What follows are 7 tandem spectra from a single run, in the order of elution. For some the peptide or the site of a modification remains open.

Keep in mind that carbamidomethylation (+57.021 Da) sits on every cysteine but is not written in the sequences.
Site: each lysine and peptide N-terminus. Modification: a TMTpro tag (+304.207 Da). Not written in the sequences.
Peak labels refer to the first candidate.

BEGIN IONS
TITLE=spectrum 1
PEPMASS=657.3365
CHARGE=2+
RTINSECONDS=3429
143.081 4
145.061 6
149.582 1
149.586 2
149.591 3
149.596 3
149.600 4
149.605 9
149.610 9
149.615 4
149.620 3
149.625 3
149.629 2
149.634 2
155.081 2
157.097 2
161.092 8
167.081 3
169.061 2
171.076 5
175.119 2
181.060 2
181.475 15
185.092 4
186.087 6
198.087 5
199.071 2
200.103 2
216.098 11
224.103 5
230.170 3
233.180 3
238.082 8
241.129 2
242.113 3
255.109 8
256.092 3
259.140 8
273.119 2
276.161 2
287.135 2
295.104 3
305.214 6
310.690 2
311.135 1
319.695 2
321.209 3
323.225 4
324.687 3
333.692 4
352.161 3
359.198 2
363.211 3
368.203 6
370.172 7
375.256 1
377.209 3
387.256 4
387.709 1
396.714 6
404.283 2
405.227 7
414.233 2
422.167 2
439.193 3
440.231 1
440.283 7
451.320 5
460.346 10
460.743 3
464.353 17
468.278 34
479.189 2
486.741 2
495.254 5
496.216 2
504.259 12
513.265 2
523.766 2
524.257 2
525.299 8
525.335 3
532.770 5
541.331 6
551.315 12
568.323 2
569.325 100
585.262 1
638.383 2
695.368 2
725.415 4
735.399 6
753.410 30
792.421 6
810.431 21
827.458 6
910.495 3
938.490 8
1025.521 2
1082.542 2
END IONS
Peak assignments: 143.081 y2-H2O | 145.061 int(SG) | 157.097 int(PS-CO) | 161.092 y2 | 167.081 int(PS-H2O) | 185.092 int(PS) | 186.087 int(GQ) | 198.087 int(QS-H2O) | 200.103 int(GAA) | 216.098 int(QS) | 224.103 int(PSG-H2O) | 242.113 int(PSG) | 255.109 int(SGQ-H2O) | 273.119 int(SGQ) | 287.135 int(SGAA) | 305.214 whole tag | 370.172 int(PSGQ) | 440.283 a1 | 468.278 b1 | 541.331 a2 | 551.315 b2-H2O | 569.325 b2 | 638.383 a3 | 725.415 a4 | 735.399 b4-H2O | 753.410 b4 | 792.421 b5-H2O | 810.431 b5 | 910.495 a6 | 938.490 b6 | 1025.521 b7 | 1082.542 b8
Sequence: YTPSGQSGAAA
Match probability: 0.99
Monoisotopic mass: 1312.6584 Da
Precursor error: +0.0 ppm
Taxon: Mus musculus

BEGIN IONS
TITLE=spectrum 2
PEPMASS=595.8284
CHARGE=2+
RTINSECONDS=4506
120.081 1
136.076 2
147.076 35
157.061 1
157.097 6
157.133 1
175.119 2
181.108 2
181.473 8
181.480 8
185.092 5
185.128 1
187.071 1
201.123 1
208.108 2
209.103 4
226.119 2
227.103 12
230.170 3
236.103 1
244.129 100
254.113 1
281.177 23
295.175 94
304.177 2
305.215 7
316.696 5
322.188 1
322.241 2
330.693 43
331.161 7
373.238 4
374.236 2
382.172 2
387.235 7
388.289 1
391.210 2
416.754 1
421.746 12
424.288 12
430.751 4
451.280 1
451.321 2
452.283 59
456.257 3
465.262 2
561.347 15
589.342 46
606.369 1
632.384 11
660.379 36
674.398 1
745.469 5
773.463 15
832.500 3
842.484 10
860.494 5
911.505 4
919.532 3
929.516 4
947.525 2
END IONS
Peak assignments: 120.081 imm(F) | 147.076 y1 | 157.097 int(SP-CO) | 157.133 int(AL-CO) | 181.108 int(HA-CO) | 185.092 int(SP) | 185.128 int(AL) | 201.123 int(LS) | 209.103 int(HA) | 226.119 y2-H2O | 227.103 y2-NH3 | 244.129 y2 | 305.215 whole tag | 322.188 int(HAL) | 331.161 y3 | 387.235 b4 2+ | 421.746 b5-H2O 2+ | 424.288 a1 | 430.751 b5 2+ | 452.283 b1 | 465.262 b6-H2O 2+ | 561.347 a2 | 589.342 b2 | 632.384 a3 | 660.379 b3 | 745.469 a4 | 773.463 b4 | 832.500 a5 | 842.484 b5-H2O | 860.494 b5 | 919.532 a6 | 929.516 b6-H2O | 947.525 b6
Sequence: FHALSSPQ
Match probability: 0.99
Monoisotopic mass: 1189.6416 Da
Precursor error: +0.5 ppm

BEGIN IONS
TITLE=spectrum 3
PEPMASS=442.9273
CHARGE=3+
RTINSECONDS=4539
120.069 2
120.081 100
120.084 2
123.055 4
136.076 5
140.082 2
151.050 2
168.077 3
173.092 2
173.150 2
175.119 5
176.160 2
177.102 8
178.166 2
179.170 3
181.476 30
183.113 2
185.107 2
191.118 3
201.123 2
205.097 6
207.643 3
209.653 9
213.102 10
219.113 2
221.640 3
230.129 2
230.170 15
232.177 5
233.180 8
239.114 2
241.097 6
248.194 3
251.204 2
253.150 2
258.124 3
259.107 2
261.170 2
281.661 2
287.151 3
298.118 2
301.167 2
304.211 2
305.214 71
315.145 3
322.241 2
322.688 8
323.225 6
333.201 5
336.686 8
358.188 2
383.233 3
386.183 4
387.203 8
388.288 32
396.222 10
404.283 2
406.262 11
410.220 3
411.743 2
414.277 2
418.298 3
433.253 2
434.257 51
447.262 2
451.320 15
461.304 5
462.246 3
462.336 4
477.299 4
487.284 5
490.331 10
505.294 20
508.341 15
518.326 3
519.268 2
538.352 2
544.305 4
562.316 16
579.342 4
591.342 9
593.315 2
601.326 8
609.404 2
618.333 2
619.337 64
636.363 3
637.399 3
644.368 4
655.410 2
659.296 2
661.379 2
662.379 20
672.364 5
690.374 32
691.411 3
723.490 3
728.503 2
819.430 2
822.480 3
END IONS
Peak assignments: no ion series assigned
Sequence: not identified

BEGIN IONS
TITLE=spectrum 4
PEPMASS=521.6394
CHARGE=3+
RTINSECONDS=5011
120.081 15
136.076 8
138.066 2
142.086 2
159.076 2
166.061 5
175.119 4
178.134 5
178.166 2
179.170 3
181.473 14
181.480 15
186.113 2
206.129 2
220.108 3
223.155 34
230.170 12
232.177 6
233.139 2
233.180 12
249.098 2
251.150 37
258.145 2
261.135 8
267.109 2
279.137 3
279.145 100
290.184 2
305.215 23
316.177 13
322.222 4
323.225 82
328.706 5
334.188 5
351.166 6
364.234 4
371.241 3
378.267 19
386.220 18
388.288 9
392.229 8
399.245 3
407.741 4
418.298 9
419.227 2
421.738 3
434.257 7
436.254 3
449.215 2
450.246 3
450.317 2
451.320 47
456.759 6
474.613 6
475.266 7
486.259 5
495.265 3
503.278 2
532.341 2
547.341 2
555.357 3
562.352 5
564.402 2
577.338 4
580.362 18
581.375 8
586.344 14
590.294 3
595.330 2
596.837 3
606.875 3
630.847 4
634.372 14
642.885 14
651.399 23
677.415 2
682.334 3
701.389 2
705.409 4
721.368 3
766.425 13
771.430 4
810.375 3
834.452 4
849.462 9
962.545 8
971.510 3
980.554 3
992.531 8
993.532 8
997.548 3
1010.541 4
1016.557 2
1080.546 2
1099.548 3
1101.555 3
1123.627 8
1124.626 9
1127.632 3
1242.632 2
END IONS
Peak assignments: 305.215 whole tag | 334.188 b3-NH3 2+ | 399.245 b4 2+ | 418.298 b1 | 451.320 y1 | 456.759 b5 2+ | 555.357 b2 | 562.352 y2-H2O | 580.362 y2 | 634.372 y3-NH3 | 651.399 y3 | 766.425 y4
Sequence: LHQ[+0.9840]LDAEK
Match probability: 0.98
Monoisotopic mass: 1561.8961 Da
Precursor error: +0.2 ppm

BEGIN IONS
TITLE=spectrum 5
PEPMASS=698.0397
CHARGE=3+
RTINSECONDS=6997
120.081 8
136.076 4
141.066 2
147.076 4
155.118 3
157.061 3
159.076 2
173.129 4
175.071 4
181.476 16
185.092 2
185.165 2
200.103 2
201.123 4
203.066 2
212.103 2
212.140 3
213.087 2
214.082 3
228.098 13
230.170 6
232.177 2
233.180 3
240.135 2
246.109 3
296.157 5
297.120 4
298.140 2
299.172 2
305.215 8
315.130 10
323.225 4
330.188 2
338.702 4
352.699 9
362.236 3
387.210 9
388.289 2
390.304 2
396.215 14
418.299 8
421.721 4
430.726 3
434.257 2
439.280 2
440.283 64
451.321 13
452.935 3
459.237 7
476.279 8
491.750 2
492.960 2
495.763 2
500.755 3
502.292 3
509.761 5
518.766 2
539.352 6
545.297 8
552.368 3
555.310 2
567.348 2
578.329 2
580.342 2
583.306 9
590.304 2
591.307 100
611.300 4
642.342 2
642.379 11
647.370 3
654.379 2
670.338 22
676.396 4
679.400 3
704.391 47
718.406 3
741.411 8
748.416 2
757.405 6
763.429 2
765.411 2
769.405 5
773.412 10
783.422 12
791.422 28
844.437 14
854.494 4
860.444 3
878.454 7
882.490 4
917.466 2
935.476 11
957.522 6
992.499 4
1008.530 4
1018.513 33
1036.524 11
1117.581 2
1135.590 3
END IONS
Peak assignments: 305.215 whole tag | 362.236 b1 | 451.321 y1 | 476.279 b2 | 580.342 y2-H2O | 591.307 b3 | 676.396 a4 | 704.391 b4 | 763.429 a5 | 765.411 y4-NH3 | 773.412 b5-H2O | 791.422 b5
Sequence: GNDLSTISDTSPM[+15.9949]K isolated at M+2
Match probability: 0.60
Alternatives: another sequence or form, 0.40

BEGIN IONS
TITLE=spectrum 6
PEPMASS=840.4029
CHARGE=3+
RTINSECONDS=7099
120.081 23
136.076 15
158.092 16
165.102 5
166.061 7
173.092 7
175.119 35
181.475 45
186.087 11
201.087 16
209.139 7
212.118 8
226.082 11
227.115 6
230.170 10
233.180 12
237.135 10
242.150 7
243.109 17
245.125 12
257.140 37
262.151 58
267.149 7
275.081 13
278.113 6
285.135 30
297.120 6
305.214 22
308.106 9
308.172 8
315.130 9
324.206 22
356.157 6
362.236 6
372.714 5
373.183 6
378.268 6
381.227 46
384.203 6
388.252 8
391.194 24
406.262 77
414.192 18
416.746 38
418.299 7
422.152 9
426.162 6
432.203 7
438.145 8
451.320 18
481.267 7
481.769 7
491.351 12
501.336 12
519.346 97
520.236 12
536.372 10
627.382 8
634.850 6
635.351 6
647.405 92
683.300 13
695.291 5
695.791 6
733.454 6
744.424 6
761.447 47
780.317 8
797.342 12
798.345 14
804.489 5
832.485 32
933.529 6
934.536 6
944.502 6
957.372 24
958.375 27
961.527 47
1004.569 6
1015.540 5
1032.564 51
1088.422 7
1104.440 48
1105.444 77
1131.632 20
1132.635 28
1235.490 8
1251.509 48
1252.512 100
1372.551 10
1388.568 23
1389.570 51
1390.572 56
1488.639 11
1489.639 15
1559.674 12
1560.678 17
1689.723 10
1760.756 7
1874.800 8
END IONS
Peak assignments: 120.081 imm(F) | 136.076 imm(Y) | 158.092 y1-NH3 | 173.092 int(AE-CO) | 175.119 y1 | 186.087 int(NA) | 201.087 int(AE) | 209.139 int(VH-CO) | 237.135 int(VH) | 242.150 int(IQ) | 243.109 int(QN) | 245.125 y2-NH3 | 257.140 int(HF-CO) | 262.151 y2 | 275.081 int(CN) | 278.113 int(NY) | 285.135 int(HF) | 297.120 int(NAE-H2O) | 305.214 whole tag | 308.106 int(FC) | 308.172 int(AVH) | 315.130 int(NAE) | 373.183 y3-H2O | 378.268 a1 | 384.203 int(VHF) | 391.194 y3 | 406.262 b1 | 422.152 int(FCN) | 432.203 int(HFF) | 438.145 int(CNY) | 491.351 a2 | 501.336 b2-H2O | 519.346 b2 | 520.236 y4 | 634.850 b9 2+ | 635.351 b9 2+ M+1 | 647.405 b3 | 683.300 y5 | 733.454 a4 | 744.424 b4-NH3 | 761.447 b4 | 780.317 y6-NH3 | 797.342 y6 | 804.489 a5 | 832.485 b5 | 933.529 a6 | 934.536 a6 M+1 | 944.502 b6-NH3 | 957.372 y7 | 958.375 y7 M+1 | 961.527 b6 | 1004.569 a7 | 1015.540 b7-NH3 | 1032.564 b7 | 1104.440 y8 | 1131.632 b8 | 1132.635 b8 M+1 | 1251.509 y9 | 1388.568 y10
Sequence: TIQNAEAVHFFCNYEESR
Match probability: 0.99
Monoisotopic mass: 2518.1872 Da
Precursor error: -0.1 ppm
Taxon: Mus musculus

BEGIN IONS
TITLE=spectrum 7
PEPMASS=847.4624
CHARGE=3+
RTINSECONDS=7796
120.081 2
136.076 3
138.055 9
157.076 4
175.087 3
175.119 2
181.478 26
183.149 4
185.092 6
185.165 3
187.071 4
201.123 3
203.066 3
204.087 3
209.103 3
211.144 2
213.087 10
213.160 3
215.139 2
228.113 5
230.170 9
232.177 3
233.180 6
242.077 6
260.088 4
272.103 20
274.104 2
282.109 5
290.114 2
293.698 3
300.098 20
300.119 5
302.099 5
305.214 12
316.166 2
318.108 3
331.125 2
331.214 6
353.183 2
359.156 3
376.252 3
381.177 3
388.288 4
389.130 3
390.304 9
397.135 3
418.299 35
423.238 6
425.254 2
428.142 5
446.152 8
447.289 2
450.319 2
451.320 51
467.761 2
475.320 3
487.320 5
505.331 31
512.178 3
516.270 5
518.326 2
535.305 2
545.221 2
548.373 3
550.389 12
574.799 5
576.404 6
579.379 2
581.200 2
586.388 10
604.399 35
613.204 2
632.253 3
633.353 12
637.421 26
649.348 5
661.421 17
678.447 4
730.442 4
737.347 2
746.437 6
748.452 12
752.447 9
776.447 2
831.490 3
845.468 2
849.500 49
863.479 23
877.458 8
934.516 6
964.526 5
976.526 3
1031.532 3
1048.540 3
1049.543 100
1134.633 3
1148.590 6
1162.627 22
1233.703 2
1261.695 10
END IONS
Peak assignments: 185.092 int(DP-CO) | 185.165 int(LV-CO) | 187.071 int(DA) | 203.066 int(SD) | 213.087 int(DP) | 213.160 int(LV) | 242.077 int(GSD-H2O) | 260.088 int(GSD) | 274.104 int(SDA) | 282.109 int(PDS-H2O) | 290.114 int(W[+15.9949]D-CO) | 300.119 int(PDS) | 302.099 int(DAD) | 305.214 whole tag | 316.166 int(IW[+15.9949]) | 318.108 int(W[+15.9949]D) | 331.125 int(GSDA) | 359.156 int(VGSD) | 389.130 int(SDAD) | 390.304 a1 | 418.299 b1 | 425.254 y5 2+ | 451.320 y1 | 487.320 b2-H2O | 505.331 b2 | 550.389 y2 | 574.799 y7-H2O 2+ | 576.404 a3 | 586.388 b3-H2O | 604.399 b3 | 637.421 y3 | 661.421 b4 | 730.442 b5-H2O | 748.452 b5 | 752.447 y4 | 831.490 y5-H2O | 845.468 b6-H2O | 849.500 y5 | 863.479 b6 | 934.516 b7 | 964.526 y6 | 1031.532 b8-H2O | 1049.543 b8 | 1134.633 a9 | 1148.590 y7-H2O | 1162.627 b9 | 1233.703 a10 | 1261.695 b10
Sequence: ISVGSDADLVIW[+15.9949]DPDSVK
Match probability: 0.75
Alternatives: another sequence or form, 0.25

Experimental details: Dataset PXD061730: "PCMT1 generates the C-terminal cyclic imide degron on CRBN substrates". Species in the dataset: Homo sapiens and Mus musculus. Proteolysis: trypsin. Tandem mass spectra were obtained on Orbitrap Eclipse by means of HCD fragmentation.